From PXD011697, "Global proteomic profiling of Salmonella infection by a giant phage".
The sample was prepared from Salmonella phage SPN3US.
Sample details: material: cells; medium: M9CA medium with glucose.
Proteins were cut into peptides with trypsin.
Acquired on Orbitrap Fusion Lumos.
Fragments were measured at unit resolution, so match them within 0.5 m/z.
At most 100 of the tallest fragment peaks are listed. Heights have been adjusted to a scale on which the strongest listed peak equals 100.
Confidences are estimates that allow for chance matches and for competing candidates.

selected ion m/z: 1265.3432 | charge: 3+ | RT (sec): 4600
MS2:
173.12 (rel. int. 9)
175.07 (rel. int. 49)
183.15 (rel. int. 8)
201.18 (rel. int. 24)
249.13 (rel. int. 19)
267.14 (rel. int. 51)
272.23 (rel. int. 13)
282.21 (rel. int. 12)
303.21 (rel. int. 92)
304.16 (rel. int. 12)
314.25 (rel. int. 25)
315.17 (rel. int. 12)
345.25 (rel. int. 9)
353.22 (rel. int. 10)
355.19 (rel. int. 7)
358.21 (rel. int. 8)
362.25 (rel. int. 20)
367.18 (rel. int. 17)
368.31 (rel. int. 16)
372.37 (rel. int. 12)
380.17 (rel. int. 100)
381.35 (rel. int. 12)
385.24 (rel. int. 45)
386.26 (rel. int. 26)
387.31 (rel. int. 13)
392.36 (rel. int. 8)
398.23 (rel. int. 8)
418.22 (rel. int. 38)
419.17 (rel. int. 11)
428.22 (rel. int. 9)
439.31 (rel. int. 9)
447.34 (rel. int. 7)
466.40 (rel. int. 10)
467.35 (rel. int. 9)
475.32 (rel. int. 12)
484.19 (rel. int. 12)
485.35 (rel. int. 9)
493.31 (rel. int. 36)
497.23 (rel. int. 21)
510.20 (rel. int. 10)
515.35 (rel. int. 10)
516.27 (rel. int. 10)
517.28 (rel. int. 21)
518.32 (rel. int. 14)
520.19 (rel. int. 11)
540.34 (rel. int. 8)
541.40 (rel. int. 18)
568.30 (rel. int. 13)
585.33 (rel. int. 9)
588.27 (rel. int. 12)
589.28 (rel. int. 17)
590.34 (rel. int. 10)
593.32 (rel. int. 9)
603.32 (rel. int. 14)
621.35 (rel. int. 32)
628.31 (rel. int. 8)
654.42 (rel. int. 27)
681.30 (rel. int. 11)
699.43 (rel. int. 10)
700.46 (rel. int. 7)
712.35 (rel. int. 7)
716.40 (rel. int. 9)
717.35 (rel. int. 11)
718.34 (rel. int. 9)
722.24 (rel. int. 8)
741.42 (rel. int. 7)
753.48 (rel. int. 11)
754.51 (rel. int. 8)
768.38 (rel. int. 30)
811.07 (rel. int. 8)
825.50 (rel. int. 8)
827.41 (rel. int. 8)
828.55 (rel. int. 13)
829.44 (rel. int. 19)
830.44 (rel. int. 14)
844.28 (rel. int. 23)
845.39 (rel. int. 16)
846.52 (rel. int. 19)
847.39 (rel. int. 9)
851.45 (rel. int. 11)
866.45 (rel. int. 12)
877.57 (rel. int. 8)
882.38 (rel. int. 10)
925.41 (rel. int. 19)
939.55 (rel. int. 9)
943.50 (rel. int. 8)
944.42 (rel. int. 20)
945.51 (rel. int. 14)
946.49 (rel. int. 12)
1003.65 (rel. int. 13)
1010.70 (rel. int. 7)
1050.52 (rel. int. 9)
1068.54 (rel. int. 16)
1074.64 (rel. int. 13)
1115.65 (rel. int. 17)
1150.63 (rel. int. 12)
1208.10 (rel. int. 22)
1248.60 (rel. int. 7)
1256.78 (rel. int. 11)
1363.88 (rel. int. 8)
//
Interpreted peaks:
| m/z | ion |
|---|---|
| 175.07 | y1 +R |
| 303.21 | y2 +K |
| 418.22 | y3 +D |
| 517.28 | y4 +V |
| 654.42 | y5 +H |
| 753.48 | y6 +V |
| 866.45 | y7 +L |
| 1003.65 | y8 +H |
| 1074.64 | y9 +A |
| 1010.70 | y20 2+ |
| 1115.65 | y22 2+ +PI |
| 1208.10 | y24 2+ +GK |
| 1363.88 | y27 2+ +PVD |
| 267.14 | b2 +EH |
| 380.17 | b3 +L |
| 493.31 | b4 +I |
| 621.35 | b5 +Q |
| 768.38 | b6 +F |
| 825.50 | b7 +G |
| 882.38 | b8 +G |
| 939.55 | b9 +G |
| 1068.54 | b10 +E |
| 249.13 | b2-H2O |
| 603.32 | b5-H2O |
| 1050.52 | b10-H2O |
| 593.32 | a5 |
| 381.35 | b3 iso1 |
| 419.17 | y3 iso1 |
Likeliest peptide: EHLIQFGGGEPVDGKPIAVYGAGTGLGVAHLVHVDKR 99%
Mods: none
Formula: C171H269N49O49
Error: +0.4 ppm
Intensity explained: 44%
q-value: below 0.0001
Precursor neutral mass: 3793.008 Da
Stretches of unproven order: E1-H2, P11-D13, G14-K15, P16-I17, A18-V28